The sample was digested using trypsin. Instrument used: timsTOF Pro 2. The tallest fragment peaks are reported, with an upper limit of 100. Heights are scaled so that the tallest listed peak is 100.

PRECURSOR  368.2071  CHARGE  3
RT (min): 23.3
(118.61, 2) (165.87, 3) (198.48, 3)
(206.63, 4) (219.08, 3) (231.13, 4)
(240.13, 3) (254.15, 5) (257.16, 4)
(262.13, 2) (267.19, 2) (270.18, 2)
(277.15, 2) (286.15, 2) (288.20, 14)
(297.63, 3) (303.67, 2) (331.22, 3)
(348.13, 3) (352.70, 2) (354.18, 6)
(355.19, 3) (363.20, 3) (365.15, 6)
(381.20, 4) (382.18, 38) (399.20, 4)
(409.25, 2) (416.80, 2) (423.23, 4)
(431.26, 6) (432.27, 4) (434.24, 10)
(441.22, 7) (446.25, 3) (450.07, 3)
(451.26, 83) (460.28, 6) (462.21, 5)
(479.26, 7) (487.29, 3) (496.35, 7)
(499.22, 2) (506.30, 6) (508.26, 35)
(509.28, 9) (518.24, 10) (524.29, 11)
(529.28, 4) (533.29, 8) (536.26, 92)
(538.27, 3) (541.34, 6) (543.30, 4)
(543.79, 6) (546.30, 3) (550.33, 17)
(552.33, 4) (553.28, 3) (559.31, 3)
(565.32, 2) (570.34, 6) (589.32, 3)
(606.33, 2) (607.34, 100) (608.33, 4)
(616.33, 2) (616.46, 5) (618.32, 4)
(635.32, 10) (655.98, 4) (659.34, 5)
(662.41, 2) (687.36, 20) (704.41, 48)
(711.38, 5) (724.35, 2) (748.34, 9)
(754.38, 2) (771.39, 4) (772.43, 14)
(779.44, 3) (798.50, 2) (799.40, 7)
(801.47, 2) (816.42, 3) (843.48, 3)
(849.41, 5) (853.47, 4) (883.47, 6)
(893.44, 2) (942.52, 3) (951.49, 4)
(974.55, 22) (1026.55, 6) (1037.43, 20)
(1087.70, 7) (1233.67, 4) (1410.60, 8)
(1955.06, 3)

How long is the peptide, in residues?
9 residues long.

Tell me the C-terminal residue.
Residue: arginine (R).

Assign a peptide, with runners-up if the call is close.
QNRPGVYIR - very high

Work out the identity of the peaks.
y_5: 607.34
b_5-NH3: 536.26
y_3: 451.26
y_6: 704.41
b_3-NH3: 382.18
y_8: 974.55
y_4: 550.33
y_2: 288.20
b_6-NH3: 635.32
y_3-NH3: 434.24
y_4-NH3: 533.29
y_8-NH3^2+: 479.26
int. PGV: 254.15
b_3-H2O: 381.20
b_3: 399.20
b_5: 553.28
y_7-NH3: 843.48
y_6^2+: 352.70

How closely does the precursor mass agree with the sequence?
The deviation from the calculated m/z of 368.2087 is -4.4 ppm.

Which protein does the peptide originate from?
Serine protease 27 (PRSS27, Q9BQR3), residues 256 to 264.

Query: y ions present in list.
y2, y3, y4, y5, y6 and y8.

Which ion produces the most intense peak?
The ion y_5 accounts for m/z 607.34: the last 5 residues (GVYIR), charge 1+.